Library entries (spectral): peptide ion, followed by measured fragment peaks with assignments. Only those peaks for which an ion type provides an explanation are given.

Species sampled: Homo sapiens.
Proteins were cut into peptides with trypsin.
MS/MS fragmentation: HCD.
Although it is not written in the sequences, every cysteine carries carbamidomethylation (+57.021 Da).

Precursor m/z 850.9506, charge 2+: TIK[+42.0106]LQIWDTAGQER
126.091 / 65 = immonium K(ac)-NH3
143.117 / 30 = immonium K(ac)
175.118 / 10 = y1+
187.144 / 34 = a2+
214.155 / 2 = LQ-CO internal
215.139 / 10 = b2+
242.149 / 4 = LQ internal
256.202 / 24 = IK[+42.0106]-CO internal
284.196 / 33 = IK[+42.0106] internal
304.161 / 8 = y2+
367.234 / 8 = b3-H2O+
385.243 / 81 = b3+
397.282 / 3 = IK[+42.0106]L internal
412.254 / 31 = K[+42.0106]LQ internal
432.222 / 3 = y3+
480.320 / 5 = b4-H2O+
489.240 / 21 = y4+
498.327 / 17 = b4+
525.342 / 9 = IK[+42.0106]LQ internal
560.278 / 14 = y5+
608.375 / 9 = b5-H2O+
609.362 / 4 = b5-NH3+
626.387 / 12 = b5+
661.323 / 44 = y6+
743.888 / 4 = y12++
776.353 / 46 = y7+
962.428 / 100 = y8+
1075.515 / 65 = y9+
1185.566 / 8 = y10-H2O+
1186.553 / 24 = y10-NH3+
1203.575 / 58 = y10+
1204.577 / 59 = y10+ iso1
1316.654 / 48 = y11+
1486.775 / 10 = y12+
1487.771 / 12 = y12+ iso1
How sure: 85%
Alternative assignments: [+42.0106]-TIKLQIWDTAGQER 10%